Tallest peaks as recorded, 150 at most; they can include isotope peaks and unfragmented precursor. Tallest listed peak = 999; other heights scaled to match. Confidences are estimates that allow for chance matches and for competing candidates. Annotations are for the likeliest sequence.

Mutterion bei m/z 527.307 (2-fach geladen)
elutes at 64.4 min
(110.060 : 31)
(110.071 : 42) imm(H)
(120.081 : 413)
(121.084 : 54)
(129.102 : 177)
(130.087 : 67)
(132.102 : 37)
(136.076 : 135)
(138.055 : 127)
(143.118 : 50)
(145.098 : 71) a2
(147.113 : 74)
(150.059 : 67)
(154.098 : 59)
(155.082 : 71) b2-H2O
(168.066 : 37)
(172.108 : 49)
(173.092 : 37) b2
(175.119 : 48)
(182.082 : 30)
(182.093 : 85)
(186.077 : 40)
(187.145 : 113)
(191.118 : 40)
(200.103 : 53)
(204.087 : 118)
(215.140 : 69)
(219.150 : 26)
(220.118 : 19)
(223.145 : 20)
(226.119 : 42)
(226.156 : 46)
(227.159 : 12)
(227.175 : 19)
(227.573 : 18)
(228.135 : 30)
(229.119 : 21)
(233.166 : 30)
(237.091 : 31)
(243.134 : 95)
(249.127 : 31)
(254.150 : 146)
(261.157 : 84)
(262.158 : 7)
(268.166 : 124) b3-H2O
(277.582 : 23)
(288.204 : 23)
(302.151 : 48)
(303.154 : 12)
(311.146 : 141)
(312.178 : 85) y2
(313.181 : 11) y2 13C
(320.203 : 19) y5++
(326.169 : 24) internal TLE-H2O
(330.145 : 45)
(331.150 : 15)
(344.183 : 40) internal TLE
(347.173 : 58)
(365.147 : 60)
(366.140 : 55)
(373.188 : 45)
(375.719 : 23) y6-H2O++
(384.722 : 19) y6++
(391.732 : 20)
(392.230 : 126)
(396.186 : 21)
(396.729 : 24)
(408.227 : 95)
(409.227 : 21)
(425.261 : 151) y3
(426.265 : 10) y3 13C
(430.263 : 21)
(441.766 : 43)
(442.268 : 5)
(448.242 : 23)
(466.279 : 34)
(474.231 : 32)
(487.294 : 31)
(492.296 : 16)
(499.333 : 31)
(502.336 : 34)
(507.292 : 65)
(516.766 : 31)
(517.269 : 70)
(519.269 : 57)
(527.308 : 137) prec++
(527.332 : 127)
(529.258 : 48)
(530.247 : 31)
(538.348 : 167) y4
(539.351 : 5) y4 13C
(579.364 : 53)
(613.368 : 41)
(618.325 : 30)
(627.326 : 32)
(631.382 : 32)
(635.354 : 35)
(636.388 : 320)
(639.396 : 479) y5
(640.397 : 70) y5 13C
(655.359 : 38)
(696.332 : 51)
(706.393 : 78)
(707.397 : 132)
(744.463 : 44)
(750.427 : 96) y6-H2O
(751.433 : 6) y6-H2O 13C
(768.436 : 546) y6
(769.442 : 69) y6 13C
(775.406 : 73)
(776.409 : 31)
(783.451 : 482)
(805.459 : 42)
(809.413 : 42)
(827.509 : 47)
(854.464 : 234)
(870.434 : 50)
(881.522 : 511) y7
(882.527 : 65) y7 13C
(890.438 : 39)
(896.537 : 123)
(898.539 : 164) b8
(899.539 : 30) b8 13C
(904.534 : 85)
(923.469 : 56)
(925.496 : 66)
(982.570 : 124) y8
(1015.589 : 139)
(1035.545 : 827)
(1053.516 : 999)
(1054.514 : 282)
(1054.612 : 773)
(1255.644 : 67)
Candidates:
  ATLETILRH (secure, 99%)
Molecular formula: C46H80N14O14
Intensity explained: 25%
Backbone bonds with an ion: 8 of 8
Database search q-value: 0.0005
Source protein: Zinc finger and BTB domain-containing protein 40 (ZBTB40, Q9NUA8)
Position in protein: 573-581
Taxon: Homo sapiens
Order taken from the database: none
Probable second peptide in the scan: QAFAQVFNK (2+), giving y1 147.11, b2 200.10, y2 261.16, b3 347.17, y3 408.23, y4 507.29, y5 635.35, y6 706.39

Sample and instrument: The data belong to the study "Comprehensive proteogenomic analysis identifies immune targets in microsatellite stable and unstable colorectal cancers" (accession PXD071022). Sampled organism(s): Homo sapiens. Conditions of this sample: material: primary tumor tissue (colon); clinical group: gastrointestinal stromal tumor; extract: HLA class I peptides (W6/32 immunoprecipitation). Protease: none. Which instrument? Orbitrap Ascend.